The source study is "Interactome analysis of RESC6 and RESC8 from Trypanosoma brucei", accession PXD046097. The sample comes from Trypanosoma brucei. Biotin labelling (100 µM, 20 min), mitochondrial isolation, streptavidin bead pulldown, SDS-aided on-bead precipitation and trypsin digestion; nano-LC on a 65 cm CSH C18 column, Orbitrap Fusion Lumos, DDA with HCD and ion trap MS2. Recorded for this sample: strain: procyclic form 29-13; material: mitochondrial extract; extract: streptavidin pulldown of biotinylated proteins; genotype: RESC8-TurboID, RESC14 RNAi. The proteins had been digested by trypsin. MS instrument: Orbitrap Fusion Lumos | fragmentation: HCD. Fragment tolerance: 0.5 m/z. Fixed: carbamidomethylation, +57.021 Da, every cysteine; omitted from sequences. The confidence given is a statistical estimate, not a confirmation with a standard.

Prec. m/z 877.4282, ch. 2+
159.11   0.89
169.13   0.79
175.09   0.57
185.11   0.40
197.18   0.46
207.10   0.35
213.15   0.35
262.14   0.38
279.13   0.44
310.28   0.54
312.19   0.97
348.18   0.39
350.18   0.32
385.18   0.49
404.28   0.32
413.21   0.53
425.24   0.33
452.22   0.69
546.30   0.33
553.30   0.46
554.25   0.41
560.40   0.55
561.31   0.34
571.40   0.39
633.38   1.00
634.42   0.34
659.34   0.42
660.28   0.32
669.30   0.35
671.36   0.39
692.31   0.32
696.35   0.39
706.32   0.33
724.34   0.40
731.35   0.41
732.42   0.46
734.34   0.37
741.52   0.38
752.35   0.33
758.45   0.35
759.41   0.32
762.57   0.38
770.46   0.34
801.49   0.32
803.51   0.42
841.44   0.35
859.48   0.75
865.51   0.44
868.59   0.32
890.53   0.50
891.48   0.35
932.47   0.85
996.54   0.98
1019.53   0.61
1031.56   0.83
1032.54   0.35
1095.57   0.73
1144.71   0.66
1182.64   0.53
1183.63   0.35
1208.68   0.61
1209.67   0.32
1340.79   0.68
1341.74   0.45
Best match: AYDPVLVMQQM[Oxidation]GVMR - moderate, 65%; else AYDPVLVMQQMGVM[Oxidation]R - very low, 20%; else anything else - very low, 15%
Too few site-determining ions to place the modification firmly.
From protein: Transmembrane protein (Tb03.48K5.720, Q582P1)
Location: 279-293
Fragment ions, assuming the first: 175.09 = y(1) | 207.10 = a(2) | 350.18 = b(3) | 546.30 = b(5) | 659.34 = b(6) | 758.45 = b(7) | 865.51 = y(7) | 868.59 = precursor-H2O++ | 996.54 = y(8) | 1095.57 = y(9) | 1208.68 = y(10) | 1209.67 = y(10) 13C